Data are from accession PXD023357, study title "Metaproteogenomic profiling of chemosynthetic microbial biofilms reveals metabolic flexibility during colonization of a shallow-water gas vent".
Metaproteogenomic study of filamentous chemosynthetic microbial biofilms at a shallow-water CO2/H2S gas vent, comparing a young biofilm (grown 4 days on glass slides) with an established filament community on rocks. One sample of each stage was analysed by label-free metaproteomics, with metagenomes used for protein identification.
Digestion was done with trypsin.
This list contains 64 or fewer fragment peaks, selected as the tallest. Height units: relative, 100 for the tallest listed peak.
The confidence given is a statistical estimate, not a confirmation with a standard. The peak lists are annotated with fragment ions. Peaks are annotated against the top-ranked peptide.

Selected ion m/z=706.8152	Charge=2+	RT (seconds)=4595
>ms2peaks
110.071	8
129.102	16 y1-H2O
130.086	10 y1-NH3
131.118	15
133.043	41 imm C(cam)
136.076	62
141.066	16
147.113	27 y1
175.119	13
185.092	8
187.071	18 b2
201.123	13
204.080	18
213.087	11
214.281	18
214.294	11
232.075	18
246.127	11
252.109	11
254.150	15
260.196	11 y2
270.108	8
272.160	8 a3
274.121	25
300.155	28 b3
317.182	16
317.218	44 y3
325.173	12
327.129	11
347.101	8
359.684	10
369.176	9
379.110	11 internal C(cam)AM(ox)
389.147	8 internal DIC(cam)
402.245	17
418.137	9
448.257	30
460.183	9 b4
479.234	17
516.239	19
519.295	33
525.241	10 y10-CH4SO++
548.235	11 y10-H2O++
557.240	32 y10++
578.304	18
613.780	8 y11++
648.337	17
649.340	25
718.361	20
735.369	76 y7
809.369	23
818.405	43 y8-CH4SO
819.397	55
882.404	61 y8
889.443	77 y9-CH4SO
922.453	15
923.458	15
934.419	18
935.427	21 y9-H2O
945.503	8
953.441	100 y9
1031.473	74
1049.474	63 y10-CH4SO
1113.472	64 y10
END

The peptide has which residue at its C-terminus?
K = lysine.

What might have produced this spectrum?
ADIC(cam)AM(ox)AEAM(ox)GLK 99%

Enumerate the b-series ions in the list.
b2, b3 and b4.

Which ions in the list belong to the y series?
y1, y2, y3, y7, y8, y9, y10 and y11.

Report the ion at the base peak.
For m/z 953.441, the assignment is y9: the last 9 residues (AMAEAMGLK), charge 1+.